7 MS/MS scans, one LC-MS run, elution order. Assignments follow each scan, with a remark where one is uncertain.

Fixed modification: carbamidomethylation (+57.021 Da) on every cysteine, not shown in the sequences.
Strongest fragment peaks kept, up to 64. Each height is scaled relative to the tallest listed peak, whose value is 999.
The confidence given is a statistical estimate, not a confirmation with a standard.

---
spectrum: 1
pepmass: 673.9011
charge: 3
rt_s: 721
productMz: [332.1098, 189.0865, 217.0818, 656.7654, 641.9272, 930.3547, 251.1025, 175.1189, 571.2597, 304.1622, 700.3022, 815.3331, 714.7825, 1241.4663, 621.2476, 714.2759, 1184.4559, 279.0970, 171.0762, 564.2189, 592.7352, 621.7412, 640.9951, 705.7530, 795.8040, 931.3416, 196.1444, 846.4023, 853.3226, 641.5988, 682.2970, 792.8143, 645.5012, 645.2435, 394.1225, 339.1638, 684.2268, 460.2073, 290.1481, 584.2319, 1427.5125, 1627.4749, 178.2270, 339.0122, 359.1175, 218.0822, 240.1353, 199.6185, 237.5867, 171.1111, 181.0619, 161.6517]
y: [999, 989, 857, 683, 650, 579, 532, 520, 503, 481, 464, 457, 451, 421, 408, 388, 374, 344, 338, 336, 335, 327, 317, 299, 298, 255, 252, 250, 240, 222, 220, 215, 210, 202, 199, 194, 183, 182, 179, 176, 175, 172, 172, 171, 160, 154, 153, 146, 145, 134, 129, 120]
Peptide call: SEDYDAGGS[+79.9663]QDDEGSHDR
Estimated probability: 99%
Monoisotopic mass: 2018.6763 Da
Residues whose order the peaks leave open: S1-E2, Y4-D5, A6-Q10, G14-H16
What each peak is:
175.1189 y1
189.0865 a2
217.0818 b2
251.1025 int. DY-28
279.0970 int. DY
290.1481 y2
332.1098 b3
359.1175 int. QDD
394.1225 int. DYD
564.2189 y10-98(2+)
571.2597 y5
592.7352 y11-98(2+)
621.2476 y12-98(2+)
656.7654 y13-98(2+)
682.2970 y6-18
700.3022 y6
705.7530 y13(2+)
714.2759 y14-98(2+)
714.7825 y14-98(2+) 13C
795.8040 y15-98(2+)
815.3331 y7
853.3226 y16-98(2+)
930.3547 y8
1184.4559 y11-98
1241.4663 y12-98

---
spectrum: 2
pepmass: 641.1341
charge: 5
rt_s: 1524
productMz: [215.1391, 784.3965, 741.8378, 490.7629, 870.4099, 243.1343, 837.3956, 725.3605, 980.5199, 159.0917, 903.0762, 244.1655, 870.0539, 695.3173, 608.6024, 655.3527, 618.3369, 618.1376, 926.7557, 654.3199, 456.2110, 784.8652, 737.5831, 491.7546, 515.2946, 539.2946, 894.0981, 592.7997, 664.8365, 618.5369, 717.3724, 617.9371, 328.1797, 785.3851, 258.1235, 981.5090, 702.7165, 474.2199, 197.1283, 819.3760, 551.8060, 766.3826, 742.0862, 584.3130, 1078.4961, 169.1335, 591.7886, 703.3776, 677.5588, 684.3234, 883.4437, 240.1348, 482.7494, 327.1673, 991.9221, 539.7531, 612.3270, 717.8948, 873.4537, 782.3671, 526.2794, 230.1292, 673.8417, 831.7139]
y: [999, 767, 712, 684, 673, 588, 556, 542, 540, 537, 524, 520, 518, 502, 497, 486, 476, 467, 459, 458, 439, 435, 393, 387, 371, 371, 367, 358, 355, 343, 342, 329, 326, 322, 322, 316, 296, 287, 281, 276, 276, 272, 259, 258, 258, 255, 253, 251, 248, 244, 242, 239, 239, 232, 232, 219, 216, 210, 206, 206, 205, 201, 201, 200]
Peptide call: ESKEPTQKPSPHPVKPLTAAPVEAS[+79.9663]PDRK
Estimated probability: 90%
Monoisotopic mass: 3200.6231 Da
Organism: Mus musculus
Residues whose order the peaks leave open: E1-E4, P5-H12, P13-K15, P16-A20, P21-S25, P26-K29
What each peak is:
240.1348 int. AAP
327.1673 b3-18
328.1797 y6-98(2+)
456.2110 b4-18
474.2199 b4
490.7629 y9-98(2+)
515.2946 y4
526.2794 y10-98(2+)
539.7531 y9(2+)
584.3130 y5-98
612.3270 y12-98(2+)
655.3527 y6-98
664.8365 b12-18(2+)
673.8417 b12(2+)
766.3826 y14(2+)
782.3671 b7-18
784.3965 y7-98
980.5199 y9-98
1078.4961 y9

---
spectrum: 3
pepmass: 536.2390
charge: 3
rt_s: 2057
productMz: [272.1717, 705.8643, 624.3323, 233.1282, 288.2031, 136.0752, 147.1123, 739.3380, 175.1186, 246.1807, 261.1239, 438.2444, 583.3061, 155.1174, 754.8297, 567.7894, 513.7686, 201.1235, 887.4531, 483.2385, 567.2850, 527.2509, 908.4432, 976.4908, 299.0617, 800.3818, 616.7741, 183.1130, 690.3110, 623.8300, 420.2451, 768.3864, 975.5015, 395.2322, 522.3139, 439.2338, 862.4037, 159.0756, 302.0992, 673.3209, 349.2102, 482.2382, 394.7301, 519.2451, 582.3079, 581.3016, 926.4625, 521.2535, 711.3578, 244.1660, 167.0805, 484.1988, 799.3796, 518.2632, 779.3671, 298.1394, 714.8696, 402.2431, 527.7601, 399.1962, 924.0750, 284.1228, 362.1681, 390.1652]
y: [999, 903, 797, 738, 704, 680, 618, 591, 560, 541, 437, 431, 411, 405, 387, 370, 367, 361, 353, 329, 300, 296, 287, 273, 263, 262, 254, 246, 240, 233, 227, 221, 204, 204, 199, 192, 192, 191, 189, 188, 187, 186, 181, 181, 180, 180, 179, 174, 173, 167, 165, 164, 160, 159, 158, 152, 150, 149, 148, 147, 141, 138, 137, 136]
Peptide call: S[+79.9663]LDGEVGTGQYATTK
Estimated probability: 85%
Alternatives: SLDGEVGT[+79.9663]GQYATTK [15%]
Same sequence; the site is what is uncertain.
Monoisotopic mass: 1605.6923 Da
Residues whose order the peaks leave open: S1-V6, G7-T8
What each peak is for the leading candidate:
136.0752 Imm-Y
147.1123 y1
183.1130 b2-98
298.1394 b3-98
349.2102 y3
420.2451 y4
484.1988 b5-98
583.3061 y5
711.3578 y6
768.3864 y7
908.4432 y9-18
926.4625 y9

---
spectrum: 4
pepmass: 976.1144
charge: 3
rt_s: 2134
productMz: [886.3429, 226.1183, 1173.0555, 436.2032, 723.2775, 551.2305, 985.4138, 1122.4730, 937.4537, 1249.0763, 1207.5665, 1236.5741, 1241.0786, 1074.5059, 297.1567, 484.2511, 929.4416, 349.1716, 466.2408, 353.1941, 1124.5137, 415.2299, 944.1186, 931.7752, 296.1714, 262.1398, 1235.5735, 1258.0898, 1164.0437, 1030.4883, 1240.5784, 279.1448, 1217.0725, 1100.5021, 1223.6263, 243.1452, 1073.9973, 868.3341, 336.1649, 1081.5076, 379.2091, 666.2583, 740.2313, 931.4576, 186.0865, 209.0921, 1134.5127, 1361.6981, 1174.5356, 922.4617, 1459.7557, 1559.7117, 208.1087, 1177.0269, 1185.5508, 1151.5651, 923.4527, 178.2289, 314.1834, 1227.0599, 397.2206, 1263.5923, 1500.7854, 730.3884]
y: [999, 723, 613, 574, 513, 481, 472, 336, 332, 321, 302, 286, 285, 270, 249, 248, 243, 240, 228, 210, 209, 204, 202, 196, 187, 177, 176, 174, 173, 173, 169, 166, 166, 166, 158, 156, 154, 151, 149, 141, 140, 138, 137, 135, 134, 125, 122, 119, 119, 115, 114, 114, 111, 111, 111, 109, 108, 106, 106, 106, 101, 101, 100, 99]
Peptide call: ANKTS[+79.9663]PTSGEGTRPGGIIHVYGDDSSDK
Estimated probability: 95%
Monoisotopic mass: 2925.3142 Da
Residues whose order the peaks leave open: A1-N2, G9-E10, G11-I18, D27-K28
What each peak is:
186.0865 b2
243.1452 int. NK
262.1398 y2
296.1714 b3-18
297.1567 b3-17
314.1834 b3
349.1716 y3
397.2206 b4-18
415.2299 b4
436.2032 y4
484.2511 b5-98
551.2305 y5
666.2583 y6
723.2775 y7
868.3341 y8-18
886.3429 y8
922.4617 b19-98(2+)
937.4537 y18(2+)
985.4138 y9
1030.4883 y20(2+)
1073.9973 y21(2+)
1074.5059 y21(2+) 13C
1122.4730 y10
1124.5137 y22(2+)
1164.0437 y23-18(2+)
1173.0555 y23(2+)
1207.5665 y24-98(2+)
1240.5784 b25-98(2+)
1241.0786 b25-98(2+) 13C
1258.0898 y25-98(2+)

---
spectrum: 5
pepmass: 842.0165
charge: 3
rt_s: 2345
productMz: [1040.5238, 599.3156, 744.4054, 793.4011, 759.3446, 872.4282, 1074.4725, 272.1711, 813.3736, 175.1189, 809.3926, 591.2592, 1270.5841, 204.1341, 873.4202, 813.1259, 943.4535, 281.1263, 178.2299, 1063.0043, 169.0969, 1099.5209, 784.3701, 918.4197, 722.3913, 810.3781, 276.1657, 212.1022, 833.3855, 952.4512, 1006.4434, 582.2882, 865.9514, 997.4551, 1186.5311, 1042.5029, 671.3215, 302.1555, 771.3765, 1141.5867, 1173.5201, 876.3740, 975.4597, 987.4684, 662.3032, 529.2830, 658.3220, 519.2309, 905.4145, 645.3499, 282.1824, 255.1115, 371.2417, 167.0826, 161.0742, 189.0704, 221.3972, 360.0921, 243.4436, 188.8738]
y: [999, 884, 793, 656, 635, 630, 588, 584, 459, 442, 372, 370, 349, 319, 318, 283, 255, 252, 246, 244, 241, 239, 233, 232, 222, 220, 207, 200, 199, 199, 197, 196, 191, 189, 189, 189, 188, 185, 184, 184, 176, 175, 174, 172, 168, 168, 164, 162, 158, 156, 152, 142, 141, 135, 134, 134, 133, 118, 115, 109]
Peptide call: SSCKQPGMGPGS[+79.9663]PVSDVDQEEPR
Estimated probability: 90%
Monoisotopic mass: 2523.0407 Da
Organism: Mus musculus
Residues whose order the peaks leave open: S1-Q5, P6-M8, G9-S12, S15-D16, V17-D18, Q19-E21
What each peak is:
175.1189 y1
212.1022 int. GPG
272.1711 y2
591.2592 b5
658.3220 y5
872.4282 y7
876.3740 b8
918.4197 y18-98(2+)
1074.4725 y9
1173.5201 y10
1270.5841 y11

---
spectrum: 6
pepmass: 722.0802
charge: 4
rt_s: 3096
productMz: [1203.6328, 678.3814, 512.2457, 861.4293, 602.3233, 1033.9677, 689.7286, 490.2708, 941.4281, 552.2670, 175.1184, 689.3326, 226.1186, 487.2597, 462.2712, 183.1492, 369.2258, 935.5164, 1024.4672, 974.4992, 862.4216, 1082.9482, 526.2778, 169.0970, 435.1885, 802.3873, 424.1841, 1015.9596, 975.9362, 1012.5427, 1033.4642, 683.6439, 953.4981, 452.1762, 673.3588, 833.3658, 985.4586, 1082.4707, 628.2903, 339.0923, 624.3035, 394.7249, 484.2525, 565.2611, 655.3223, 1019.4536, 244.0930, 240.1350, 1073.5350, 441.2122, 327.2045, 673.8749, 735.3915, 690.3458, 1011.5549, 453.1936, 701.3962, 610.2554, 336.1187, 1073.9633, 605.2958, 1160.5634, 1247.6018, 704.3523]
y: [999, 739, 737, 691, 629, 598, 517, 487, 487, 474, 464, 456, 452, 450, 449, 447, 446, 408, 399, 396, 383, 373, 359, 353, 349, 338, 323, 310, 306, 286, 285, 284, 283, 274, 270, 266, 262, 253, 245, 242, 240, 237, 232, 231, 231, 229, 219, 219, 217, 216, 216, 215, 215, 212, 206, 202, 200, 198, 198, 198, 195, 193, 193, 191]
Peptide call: APQSGAPLPSS[+79.9663]GNEQHSSASIFEHVDR
Estimated probability: 80%
Alternatives: APQSGAPLPS[+79.9663]SGNEQHSSASIFEHVDR [10%]
Same sequence; the site is what is uncertain.
What each peak is for the leading candidate:
169.0970 b2
175.1184 y1
226.1186 int. GAP
424.1841 b5-17
441.2122 b5
484.2525 a6
512.2457 b6
526.2778 y4
624.3035 y11(2+)
655.3223 y5
802.3873 y6
941.4281 y17-98(2+)
985.4586 y8-17
1033.4642 b21-18(2+)
1033.9677 b21-18(2+) 13C
1073.5350 y9
1073.9633 y19-17(2+)
1082.4707 y19(2+)
1160.5634 y10
1247.6018 y11

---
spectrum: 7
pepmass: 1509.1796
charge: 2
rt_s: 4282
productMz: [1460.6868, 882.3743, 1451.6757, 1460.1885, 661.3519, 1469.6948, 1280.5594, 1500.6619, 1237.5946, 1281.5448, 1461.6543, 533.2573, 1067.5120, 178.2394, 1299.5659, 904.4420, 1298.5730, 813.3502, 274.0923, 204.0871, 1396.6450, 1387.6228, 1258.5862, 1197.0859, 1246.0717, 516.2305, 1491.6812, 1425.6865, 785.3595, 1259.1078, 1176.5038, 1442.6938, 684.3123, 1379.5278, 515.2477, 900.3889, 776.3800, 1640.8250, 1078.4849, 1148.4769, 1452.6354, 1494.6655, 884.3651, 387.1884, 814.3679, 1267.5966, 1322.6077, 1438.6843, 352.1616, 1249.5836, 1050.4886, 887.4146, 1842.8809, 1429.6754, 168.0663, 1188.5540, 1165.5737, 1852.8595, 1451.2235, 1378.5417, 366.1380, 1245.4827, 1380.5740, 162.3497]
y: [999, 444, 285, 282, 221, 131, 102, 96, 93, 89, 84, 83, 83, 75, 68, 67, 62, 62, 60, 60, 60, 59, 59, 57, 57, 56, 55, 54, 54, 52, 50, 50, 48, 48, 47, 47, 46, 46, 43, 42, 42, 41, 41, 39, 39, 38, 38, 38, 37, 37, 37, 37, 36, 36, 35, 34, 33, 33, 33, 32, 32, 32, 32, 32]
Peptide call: [-17.0265]-QGFPDRESPVSDLT[+79.9663]STGLYQDKQEEK
Estimated probability: 55%
Alternatives: [-17.0265]-QGFPDRES[+79.9663]PVSDLTSTGLYQDKQEEK [20%]; [-17.0265]-QGFPDRESPVS[+79.9663]DLTSTGLYQDKQEEK [10%]
Same sequence; the site is what is uncertain.
Organism: Mus musculus
What each peak is for the leading candidate:
387.1884 y3-18
515.2477 y4-18
516.2305 y4-17
533.2573 y4
661.3519 y5
684.3123 b6
776.3800 y6
785.3595 a7
813.3502 b7
882.3743 b8-18
887.4146 y7-17
900.3889 b8
904.4420 y7
1050.4886 y8-17
1067.5120 y8
1078.4849 b10-18
1237.5946 y10
1280.5594 b12-18
1281.5448 b12-17
1298.5730 b12
1299.5659 b12 13C
1322.6077 b24-98(2+)
1425.6865 y12
1460.1885 precursor-98(2+)
1494.6655 b14-98
1500.6619 precursor-17(2+)
1852.8595 b18-98

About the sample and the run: The sample under study is from Mus musculus. Conditions of this sample: strain: C57; material: sensorimotor cortex homogenate; treatment: alpha-synuclein preformed fibrils; time: 3 months post-injection; extract: phosphopeptide enrichment (PolyMAC). Cleavage enzyme: trypsin. Acquisition: HCD on Orbitrap Fusion Lumos.